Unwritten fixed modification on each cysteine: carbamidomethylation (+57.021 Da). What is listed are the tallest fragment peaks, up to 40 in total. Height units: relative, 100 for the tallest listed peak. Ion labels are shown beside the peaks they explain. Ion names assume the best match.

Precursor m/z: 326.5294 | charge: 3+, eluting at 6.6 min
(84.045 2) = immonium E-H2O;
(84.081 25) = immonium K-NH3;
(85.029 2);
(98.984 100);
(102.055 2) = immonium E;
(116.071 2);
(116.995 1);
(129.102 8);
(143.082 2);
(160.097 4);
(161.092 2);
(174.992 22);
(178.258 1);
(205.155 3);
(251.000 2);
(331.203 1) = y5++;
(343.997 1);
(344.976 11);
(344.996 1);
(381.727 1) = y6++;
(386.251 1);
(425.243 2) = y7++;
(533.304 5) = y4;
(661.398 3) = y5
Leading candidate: KSTKTRKE 0.90
Mods: none
Molecular formula: C40H76N14O14
Precursor mass error: -0.2 ppm
Matched intensity: 20%
Bond coverage: 4 of 7
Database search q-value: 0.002
Neutral mass: 976.566 Da
Residues the ladder does not order: T5-E8

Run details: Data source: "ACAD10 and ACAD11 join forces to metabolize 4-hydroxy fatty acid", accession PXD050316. Sample species: Homo sapiens. Sample conditions: material: cell lysate affinity pull-down; extract: anti-HA pull-down. The proteins were cleaved with Glu-C. Instrument: Orbitrap Fusion Lumos; fragmentation: HCD.